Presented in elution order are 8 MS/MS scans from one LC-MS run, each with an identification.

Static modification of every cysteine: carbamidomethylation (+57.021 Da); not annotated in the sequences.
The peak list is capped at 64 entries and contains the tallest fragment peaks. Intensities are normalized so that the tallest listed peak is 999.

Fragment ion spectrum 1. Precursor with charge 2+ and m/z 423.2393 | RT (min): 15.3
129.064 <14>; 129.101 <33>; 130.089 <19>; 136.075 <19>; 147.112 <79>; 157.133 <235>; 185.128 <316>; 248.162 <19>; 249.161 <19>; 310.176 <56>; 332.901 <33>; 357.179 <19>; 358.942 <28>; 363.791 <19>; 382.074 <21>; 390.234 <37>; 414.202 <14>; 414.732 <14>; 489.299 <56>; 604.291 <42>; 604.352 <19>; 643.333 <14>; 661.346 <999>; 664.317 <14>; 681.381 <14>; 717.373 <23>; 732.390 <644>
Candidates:
* LAGDVAATK (secure, 99%)
Share of listed intensity explained: 88%
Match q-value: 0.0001
Species: Actinidia chinensis
Annotated peaks: 661.346 (y7); 732.390 (y8); 185.128 (b2); 157.133 (a2); 147.112 (y1); 489.299 (y5); 390.234 (y4); 129.101 (y1-H2O); 248.162 (y2); 357.179 (b4); 129.064 (int. AG); 414.732 (precursor-NH3²⁺); 643.333 (y7-H2O)

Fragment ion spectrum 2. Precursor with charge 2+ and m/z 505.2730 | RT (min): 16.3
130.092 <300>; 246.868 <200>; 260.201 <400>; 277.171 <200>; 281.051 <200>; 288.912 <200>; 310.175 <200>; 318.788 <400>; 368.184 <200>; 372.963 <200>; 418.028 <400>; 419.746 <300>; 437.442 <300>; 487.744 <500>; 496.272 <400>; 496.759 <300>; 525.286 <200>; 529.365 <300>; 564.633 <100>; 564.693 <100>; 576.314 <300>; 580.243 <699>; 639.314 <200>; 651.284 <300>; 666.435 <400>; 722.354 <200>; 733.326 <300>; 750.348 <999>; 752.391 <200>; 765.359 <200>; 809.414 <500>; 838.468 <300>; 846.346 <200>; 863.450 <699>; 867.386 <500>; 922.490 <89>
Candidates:
* GNGDHVAVIK (secure, 99%)
Share of listed intensity explained: 49%
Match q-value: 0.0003
Species: Actinidia chinensis
Annotated peaks: 750.348 (b8); 863.450 (b9); 580.243 (b6); 260.201 (y2); 496.272 (precursor-H2O²⁺); 666.435 (y6); 496.759 (precursor-NH3²⁺); 651.284 (b7); 419.746 (y8²⁺); 529.365 (y5); 733.326 (b8-NH3); 838.468 (y8); 722.354 (a8)

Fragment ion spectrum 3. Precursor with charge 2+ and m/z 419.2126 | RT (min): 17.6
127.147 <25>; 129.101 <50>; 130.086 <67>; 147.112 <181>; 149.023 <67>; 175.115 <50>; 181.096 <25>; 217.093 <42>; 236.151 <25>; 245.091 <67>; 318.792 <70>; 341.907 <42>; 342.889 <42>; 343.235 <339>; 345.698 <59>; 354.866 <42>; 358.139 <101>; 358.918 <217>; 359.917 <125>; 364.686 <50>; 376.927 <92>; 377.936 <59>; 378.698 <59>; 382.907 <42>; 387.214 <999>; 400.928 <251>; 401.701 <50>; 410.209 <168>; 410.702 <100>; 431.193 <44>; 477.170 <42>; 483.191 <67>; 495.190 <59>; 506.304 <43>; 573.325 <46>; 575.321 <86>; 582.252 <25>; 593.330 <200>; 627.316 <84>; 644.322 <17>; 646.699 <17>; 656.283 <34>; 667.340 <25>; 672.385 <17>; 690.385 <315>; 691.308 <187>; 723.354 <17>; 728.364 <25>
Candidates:
* M(+15.99)PSYPVK (secure, 99%)
Share of listed intensity explained: 63%
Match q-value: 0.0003
Annotated peaks: 387.214 (precursor-CH4SO²⁺); 343.235 (y3); 690.385 (y6); 593.330 (y5); 691.308 (b6); 147.112 (y1); 410.209 (precursor-H2O²⁺); 410.702 (precursor-NH3²⁺); 575.321 (y5-H2O); 627.316 (b6-CH4SO); 130.086 (y1-NH3); 245.091 (b2); 345.698 (y6²⁺); 495.190 (b4); 129.101 (y1-H2O); 431.193 (b4-CH4SO); 506.304 (y4); 181.096 (b2-CH4SO)

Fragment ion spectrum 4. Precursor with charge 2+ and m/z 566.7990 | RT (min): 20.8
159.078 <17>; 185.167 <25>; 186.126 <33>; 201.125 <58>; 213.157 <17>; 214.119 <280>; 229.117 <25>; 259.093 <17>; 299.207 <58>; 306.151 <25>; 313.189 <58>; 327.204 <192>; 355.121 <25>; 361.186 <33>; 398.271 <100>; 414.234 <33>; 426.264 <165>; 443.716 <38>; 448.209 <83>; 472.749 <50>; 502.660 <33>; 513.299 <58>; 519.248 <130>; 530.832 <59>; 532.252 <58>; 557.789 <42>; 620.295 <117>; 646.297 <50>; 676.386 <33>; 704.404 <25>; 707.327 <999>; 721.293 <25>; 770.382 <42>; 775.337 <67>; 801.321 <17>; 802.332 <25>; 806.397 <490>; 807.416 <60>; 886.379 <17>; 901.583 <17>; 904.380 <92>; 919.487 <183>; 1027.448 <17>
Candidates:
* GGVLVSTASGER (secure, 99%)
Share of listed intensity explained: 75%
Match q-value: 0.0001
Species: Actinidia chinensis
Annotated peaks: 707.327 (y7); 806.397 (y8); 214.119 (b3); 327.204 (b4); 919.487 (y9); 426.264 (b5); 519.248 (y5); 620.295 (y6); 398.271 (a5); 448.209 (y4); 299.207 (a4); 513.299 (b6); 557.789 (precursor-H2O²⁺); 186.126 (a3); 361.186 (y3); 213.157 (int. VL)

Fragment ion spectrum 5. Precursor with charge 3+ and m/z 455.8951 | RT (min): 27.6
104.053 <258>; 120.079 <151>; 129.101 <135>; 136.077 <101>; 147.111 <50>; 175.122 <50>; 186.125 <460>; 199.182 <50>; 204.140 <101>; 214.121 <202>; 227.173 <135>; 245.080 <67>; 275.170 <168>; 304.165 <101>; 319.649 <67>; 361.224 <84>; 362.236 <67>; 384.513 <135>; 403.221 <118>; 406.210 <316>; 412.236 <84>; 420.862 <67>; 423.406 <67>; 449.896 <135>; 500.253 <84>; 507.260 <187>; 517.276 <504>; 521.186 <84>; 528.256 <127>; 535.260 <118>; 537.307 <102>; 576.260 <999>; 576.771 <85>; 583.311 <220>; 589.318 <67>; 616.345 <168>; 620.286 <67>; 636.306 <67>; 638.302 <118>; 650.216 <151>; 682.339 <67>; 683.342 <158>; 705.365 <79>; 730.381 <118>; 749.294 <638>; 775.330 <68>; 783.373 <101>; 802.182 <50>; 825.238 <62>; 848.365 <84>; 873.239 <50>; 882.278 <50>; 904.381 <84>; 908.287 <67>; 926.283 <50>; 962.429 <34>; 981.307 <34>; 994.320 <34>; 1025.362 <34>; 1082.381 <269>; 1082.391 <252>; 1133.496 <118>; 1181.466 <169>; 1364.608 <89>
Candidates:
* KDEPLFTMEAGK (probable, 90%)
Share of listed intensity explained: 24%
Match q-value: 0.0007
Annotated peaks: 186.125 (y2-H2O); 104.053 (imm(M)); 583.311 (b5); 275.170 (y3); 683.342 (precursor²⁺); 120.079 (imm(F)); 129.101 (y1-H2O); 449.896 (precursor-H2O³⁺); 535.260 (y5); 730.381 (b6); 783.373 (y7); 636.306 (y6); 147.111 (y1)

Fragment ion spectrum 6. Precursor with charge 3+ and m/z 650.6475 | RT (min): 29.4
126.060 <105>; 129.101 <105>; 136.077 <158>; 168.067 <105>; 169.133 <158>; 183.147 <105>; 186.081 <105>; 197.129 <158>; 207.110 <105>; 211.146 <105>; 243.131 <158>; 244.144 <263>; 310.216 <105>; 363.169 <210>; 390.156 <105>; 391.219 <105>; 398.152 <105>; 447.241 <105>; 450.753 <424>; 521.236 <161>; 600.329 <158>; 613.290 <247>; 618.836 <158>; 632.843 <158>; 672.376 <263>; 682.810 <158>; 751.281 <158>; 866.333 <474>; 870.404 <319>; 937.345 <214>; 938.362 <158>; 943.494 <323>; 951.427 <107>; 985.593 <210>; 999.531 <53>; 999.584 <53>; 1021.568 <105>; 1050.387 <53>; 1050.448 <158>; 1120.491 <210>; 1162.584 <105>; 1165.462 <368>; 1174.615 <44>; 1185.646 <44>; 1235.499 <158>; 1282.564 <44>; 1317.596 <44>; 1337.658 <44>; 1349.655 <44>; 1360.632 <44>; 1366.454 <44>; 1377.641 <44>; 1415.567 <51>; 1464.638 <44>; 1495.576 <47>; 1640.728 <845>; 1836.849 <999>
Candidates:
* IPVPQHLDLADDDDMQK (secure, 99%)
Share of listed intensity explained: 53%
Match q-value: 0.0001
Species: Actinidia chinensis
Annotated peaks: 1836.849 (y16); 1640.728 (y14); 866.333 (y7); 450.753 (b8²⁺); 1165.462 (y10); 870.404 (y15²⁺); 672.376 (b6); 937.345 (y8); 521.236 (y4); 169.133 (int. PV-CO); 197.129 (int. PV); 600.329 (b11²⁺); 751.281 (y6); 1050.448 (y9); 183.147 (a2); 211.146 (b2); 310.216 (b3)

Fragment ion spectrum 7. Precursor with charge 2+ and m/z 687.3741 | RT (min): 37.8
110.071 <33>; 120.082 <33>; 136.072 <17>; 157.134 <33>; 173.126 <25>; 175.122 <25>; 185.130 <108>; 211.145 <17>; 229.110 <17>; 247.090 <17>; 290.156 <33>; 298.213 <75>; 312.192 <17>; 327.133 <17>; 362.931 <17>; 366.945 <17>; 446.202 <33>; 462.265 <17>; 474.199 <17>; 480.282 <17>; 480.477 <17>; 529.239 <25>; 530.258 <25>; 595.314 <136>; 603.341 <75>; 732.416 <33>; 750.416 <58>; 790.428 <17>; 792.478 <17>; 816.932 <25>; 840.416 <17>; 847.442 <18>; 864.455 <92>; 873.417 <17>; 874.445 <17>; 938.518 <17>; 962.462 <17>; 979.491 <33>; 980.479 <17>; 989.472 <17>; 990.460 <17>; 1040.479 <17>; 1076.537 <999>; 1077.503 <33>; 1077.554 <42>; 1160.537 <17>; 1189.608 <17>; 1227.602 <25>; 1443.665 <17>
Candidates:
* ALLPDNFTVLDR (secure, 99%)
Share of listed intensity explained: 74%
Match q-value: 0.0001
Species: Actinidia chinensis
Annotated peaks: 1076.537 (y9); 595.314 (y10²⁺); 185.130 (b2); 864.455 (y7); 298.213 (b3); 603.341 (y5); 750.416 (y6); 120.082 (imm(F)); 157.134 (a2); 732.416 (y6-H2O); 979.491 (y8); 530.258 (y9-NH3²⁺); 847.442 (y7-NH3); 211.145 (int. LP); 327.133 (int. PDN); 474.199 (int. PDNF); 962.462 (y8-NH3); 1189.608 (y10)

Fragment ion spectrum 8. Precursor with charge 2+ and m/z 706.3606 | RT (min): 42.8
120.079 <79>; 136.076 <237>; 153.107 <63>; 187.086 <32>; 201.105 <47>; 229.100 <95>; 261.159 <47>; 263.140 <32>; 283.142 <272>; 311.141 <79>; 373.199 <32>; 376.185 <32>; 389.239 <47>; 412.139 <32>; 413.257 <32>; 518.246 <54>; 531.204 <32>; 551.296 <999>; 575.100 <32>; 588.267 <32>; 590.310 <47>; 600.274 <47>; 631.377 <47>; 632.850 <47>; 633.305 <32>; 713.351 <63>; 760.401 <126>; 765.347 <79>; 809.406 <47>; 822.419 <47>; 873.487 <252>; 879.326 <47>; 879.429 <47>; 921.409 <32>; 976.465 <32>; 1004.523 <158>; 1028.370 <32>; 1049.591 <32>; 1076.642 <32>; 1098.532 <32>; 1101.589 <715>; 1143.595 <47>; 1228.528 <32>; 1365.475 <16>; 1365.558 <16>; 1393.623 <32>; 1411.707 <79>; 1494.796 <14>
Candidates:
* FYPMLEELIEK (secure, 99%)
Share of listed intensity explained: 73%
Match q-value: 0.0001
Species: Actinidia chinensis
Annotated peaks: 551.296 (y9²⁺); 1101.589 (y9); 283.142 (a2); 873.487 (y7); 136.076 (imm(Y)); 1004.523 (y8); 760.401 (y6); 229.100 (int. PM); 1411.707 (precursor); 120.079 (imm(F)); 311.141 (b2); 713.351 (int. PMLEEL); 201.105 (int. PM-CO); 389.239 (y3); 631.377 (y5)

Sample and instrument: The sample was obtained from Actinidia chinensis. Extracellular vesicles (pollensomes) were isolated from the medium of kiwi pollen germinated in vitro and profiled by proteomics. The aim was to characterise the vesicle proteome and its markers such as ALIX homolog. Conditions of this sample: material: extracellular vesicles from pollen; treatment: germinated pollen; medium: germination medium (10% sucrose, boric acid, calcium nitrate). The digesting enzyme was trypsin. The experiment used TripleTOF 6600 as its mass spectrometer.